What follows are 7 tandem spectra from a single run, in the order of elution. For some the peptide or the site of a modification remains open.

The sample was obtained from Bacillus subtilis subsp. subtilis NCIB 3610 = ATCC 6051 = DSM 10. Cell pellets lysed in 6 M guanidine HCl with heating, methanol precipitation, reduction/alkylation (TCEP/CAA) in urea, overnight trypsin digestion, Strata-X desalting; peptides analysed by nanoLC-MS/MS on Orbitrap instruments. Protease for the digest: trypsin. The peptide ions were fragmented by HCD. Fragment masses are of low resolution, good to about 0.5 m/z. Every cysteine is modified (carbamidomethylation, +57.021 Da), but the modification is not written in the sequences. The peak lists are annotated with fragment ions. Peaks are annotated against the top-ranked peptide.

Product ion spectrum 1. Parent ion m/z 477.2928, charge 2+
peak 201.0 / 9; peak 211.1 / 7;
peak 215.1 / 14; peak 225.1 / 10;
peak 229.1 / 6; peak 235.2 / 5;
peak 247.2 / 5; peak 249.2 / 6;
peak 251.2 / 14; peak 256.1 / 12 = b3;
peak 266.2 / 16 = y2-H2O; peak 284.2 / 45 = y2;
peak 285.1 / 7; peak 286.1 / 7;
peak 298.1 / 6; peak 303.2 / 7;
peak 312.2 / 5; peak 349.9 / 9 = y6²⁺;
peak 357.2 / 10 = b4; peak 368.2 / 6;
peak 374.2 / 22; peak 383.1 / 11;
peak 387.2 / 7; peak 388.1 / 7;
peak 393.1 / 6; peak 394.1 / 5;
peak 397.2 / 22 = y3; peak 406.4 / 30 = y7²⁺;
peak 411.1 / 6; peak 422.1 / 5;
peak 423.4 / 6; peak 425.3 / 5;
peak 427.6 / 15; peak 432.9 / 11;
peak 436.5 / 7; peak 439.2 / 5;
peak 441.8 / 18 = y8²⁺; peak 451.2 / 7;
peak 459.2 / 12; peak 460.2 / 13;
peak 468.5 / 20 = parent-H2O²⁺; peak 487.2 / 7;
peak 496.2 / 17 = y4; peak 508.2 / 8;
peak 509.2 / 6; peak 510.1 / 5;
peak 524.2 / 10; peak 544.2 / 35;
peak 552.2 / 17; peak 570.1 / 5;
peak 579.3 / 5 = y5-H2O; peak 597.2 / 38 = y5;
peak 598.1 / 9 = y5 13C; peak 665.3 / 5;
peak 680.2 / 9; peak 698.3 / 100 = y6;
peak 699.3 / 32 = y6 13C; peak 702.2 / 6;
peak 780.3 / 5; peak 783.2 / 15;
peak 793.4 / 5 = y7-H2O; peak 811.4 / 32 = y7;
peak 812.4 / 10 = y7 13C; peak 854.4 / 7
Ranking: {"AAITTVLHK": "99%"}
Modified residues: none
Molecular formula: C43H76N12O12

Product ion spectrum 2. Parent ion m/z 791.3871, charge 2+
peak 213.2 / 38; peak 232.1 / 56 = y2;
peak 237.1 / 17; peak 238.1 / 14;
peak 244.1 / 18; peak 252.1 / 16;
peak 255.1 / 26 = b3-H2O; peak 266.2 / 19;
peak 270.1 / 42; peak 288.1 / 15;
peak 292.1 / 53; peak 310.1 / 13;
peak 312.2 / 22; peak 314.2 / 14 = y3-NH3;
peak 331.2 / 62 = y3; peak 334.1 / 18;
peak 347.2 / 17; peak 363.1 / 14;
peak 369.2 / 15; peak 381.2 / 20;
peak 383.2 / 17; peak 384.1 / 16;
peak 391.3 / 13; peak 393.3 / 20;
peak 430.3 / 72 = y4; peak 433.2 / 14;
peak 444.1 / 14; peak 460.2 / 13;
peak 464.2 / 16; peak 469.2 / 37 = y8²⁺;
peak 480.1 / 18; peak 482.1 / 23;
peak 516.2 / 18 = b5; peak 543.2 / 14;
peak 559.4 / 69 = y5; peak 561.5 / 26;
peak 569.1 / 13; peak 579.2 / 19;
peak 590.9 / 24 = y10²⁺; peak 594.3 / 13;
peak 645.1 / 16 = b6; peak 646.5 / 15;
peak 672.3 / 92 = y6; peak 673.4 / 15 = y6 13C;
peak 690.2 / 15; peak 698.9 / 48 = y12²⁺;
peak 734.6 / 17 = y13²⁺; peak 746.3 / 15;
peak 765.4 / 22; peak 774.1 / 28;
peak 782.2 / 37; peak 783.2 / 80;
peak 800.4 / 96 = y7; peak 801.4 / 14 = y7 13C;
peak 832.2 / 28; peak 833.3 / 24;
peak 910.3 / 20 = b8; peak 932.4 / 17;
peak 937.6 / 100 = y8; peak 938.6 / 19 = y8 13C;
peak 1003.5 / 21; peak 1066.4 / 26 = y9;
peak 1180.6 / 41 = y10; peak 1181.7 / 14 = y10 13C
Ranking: {"NASENEHQIEVVGR": "99%"}
Modified residues: none
Molecular formula: C64H104N22O25

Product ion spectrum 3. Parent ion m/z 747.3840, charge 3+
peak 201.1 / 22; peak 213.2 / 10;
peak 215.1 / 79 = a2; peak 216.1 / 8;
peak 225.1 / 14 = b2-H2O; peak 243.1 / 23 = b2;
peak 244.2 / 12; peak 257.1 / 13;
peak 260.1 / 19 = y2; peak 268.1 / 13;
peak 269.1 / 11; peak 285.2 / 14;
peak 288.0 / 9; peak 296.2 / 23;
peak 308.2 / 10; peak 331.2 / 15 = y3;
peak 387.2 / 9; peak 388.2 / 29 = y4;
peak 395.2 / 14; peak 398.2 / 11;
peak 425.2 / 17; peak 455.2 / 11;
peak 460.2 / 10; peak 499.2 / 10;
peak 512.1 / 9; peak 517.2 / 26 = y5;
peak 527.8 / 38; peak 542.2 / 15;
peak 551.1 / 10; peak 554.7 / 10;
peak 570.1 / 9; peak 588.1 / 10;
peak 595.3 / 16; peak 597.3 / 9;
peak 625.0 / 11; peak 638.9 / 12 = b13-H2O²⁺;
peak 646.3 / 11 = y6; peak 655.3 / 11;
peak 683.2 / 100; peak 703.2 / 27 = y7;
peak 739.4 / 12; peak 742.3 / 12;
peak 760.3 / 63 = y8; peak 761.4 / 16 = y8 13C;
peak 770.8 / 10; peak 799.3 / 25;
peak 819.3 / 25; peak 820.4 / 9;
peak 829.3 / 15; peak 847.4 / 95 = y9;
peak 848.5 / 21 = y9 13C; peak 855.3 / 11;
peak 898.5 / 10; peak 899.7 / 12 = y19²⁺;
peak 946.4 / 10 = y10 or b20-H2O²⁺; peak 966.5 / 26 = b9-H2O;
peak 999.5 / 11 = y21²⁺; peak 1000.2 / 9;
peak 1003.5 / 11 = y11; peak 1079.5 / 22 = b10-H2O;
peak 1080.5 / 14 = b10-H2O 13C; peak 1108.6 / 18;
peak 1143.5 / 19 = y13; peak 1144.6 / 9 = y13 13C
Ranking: {"ELAESGIHFIGT(-18.01)GVSGGEEGALK": "60%", "ELAES(-18.01)GIHFIGTGVSGGEEGALK": "20%", "ELAE(-18.01)SGIHFIGTGVSGGEEGALK": "5%"}

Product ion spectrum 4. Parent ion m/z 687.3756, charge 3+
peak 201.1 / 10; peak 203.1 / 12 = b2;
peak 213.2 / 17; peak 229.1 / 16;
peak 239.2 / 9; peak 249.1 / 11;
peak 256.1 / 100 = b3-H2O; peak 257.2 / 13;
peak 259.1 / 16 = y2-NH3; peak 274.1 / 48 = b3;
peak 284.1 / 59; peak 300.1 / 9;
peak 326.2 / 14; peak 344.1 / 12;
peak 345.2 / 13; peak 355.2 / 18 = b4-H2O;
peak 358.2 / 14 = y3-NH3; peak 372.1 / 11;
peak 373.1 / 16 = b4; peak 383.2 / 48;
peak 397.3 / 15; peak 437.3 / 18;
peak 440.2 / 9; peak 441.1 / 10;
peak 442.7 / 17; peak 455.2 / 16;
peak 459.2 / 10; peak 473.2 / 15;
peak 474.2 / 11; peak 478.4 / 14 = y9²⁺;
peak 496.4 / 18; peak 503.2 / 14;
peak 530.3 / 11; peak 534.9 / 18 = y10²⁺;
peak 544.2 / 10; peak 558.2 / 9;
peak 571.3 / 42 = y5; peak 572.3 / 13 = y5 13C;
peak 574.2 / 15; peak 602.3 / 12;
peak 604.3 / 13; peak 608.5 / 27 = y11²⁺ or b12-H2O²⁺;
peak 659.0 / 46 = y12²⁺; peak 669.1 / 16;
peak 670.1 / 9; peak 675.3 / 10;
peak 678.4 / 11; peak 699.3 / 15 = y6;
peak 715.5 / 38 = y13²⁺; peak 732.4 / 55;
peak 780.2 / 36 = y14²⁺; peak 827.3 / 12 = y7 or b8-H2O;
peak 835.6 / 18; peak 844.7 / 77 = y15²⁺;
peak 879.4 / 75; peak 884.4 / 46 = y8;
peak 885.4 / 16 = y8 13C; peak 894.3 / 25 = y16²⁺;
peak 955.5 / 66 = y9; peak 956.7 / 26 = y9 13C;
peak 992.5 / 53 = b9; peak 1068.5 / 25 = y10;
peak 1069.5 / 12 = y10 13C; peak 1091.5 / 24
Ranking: {"DSAVEELTFIAGQKPVVTR": "99%"}
Modified residues: none
Molecular formula: C91H150N24O30

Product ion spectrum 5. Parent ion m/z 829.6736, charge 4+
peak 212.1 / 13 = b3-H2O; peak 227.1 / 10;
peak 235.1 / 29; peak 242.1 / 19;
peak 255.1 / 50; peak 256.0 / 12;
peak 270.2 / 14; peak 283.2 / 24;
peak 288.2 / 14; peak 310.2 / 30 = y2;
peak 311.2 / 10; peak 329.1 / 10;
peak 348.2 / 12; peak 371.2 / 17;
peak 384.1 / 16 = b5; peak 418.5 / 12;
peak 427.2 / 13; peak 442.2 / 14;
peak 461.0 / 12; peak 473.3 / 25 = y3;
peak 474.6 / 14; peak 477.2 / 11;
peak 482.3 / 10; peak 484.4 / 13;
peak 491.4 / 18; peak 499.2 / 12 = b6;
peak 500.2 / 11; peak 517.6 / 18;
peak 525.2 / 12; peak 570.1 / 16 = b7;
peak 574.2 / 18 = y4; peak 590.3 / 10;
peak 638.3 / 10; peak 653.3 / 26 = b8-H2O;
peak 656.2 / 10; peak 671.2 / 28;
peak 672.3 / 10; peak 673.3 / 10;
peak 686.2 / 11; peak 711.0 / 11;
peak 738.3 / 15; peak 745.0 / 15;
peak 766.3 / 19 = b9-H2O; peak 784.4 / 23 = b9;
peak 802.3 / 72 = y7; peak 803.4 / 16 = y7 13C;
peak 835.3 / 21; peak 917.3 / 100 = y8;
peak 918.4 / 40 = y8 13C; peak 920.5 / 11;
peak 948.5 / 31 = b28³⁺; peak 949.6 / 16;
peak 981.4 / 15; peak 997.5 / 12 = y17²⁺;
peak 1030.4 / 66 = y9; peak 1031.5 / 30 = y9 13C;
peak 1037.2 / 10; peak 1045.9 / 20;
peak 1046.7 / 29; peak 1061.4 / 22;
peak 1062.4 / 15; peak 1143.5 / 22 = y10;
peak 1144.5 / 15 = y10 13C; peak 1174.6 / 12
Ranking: {"AGTAT(-18.01)DATIQSLLPHLEKDDILIDGGNTYYK": "25%", "AGT(-18.01)ATDATIQSLLPHLEKDDILIDGGNTYYK": "20%", "AGTATDAT(-18.01)IQSLLPHLEKDDILIDGGNTYYK": "20%", "AGTATD(-18.01)ATIQSLLPHLEKDDILIDGGNTYYK": "20%"}

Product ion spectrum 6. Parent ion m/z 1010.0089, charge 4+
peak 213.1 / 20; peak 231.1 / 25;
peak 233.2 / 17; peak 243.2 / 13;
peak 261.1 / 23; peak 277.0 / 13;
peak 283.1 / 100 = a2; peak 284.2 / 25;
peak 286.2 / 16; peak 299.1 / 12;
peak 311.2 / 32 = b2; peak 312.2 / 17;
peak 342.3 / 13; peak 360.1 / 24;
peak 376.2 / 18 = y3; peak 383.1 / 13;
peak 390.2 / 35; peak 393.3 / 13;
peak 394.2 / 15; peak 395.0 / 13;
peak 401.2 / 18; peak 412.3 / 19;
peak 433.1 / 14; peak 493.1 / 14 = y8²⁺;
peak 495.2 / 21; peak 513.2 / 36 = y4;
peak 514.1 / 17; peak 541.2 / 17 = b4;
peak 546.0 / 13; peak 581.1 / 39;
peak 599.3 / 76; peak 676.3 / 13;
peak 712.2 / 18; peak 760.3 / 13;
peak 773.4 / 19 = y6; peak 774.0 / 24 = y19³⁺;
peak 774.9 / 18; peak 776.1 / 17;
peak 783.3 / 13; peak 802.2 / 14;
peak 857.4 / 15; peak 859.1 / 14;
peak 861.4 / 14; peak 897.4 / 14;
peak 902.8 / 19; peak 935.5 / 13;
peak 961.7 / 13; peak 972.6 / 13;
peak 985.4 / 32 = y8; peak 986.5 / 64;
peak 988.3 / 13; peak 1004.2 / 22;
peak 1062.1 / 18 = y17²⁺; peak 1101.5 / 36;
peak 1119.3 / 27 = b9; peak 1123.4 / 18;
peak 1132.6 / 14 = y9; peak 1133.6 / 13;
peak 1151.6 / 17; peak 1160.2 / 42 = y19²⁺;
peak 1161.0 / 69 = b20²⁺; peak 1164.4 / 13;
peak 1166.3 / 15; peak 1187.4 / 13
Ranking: {"FYTEEGNYDIVGNNTPVFFIRDAIKFPDFIHTQK selected as M+1": "85%"}
Modified residues: none
Molecular formula: C189H271N45O54

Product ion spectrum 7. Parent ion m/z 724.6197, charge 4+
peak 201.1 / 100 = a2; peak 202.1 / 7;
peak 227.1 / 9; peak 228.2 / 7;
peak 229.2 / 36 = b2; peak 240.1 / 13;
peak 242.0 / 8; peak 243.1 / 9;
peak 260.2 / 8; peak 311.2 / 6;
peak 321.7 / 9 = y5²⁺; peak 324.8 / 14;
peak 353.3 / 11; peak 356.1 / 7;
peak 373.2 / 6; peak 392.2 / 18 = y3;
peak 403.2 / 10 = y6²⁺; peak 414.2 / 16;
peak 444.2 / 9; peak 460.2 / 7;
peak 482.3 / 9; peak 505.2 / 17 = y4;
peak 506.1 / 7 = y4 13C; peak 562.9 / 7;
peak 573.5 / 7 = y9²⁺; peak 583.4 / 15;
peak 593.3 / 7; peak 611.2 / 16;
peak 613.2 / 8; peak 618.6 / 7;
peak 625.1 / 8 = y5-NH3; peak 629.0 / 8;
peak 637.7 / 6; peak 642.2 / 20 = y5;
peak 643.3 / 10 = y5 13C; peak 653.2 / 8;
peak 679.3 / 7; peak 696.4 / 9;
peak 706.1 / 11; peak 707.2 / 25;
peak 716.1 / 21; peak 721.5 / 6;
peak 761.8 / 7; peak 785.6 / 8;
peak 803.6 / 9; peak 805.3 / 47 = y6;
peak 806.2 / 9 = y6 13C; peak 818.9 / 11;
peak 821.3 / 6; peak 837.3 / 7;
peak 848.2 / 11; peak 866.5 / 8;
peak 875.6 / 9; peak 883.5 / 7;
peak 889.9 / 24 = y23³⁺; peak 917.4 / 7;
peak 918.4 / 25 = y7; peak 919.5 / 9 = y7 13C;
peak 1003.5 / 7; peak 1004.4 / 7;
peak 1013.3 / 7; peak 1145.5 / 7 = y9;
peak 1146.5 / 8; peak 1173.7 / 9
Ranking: {"DLASTVFHELET(-18.01)PSIQNLIYHIGCR": "20%", "DLAST(-18.01)VFHELETPSIQNLIYHIGCR": "20%", "DLAS(-18.01)TVFHELETPSIQNLIYHIGCR": "15%", "DLASTVFHE(-18.01)LETPSIQNLIYHIGCR": "15%"}